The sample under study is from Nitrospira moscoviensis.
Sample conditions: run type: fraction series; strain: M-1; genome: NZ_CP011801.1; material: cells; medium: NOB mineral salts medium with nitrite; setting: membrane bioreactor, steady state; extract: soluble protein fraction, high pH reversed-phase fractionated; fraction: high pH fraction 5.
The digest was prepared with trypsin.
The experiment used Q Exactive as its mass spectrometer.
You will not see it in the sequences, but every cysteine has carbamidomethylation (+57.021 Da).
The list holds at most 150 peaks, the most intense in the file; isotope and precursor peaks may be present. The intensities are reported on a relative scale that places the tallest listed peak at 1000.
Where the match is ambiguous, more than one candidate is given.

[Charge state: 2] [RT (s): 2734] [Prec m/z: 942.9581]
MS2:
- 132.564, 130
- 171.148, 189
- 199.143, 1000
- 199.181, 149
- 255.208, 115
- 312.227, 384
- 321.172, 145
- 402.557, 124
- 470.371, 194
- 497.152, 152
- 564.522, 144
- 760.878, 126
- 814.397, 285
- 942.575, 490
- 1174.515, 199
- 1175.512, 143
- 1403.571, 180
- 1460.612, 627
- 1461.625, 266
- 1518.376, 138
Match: VVIIGGGDTGSDCLGTAHR
Match confidence: 0.90
Competing matches: none found
Modifications: only the fixed ones
Calculated monoisotopic mass: 1883.9160 Da
Error: -7.6 ppm
Intensity explained: 63%
Cleavages seen: 6 of 18
Protein match: Glutamate synthase [NADPH] small chain (gltD, A0A0K2GGQ9)
Measured neutral mass: 1883.902 Da
Labelled peaks: 814.40 y7, 1174.52 y11, 1403.57 y14, 1460.61 y15, 199.14 b2, 312.23 b3, 171.15 a2, 1175.51 y11+i, 1461.63 y15+i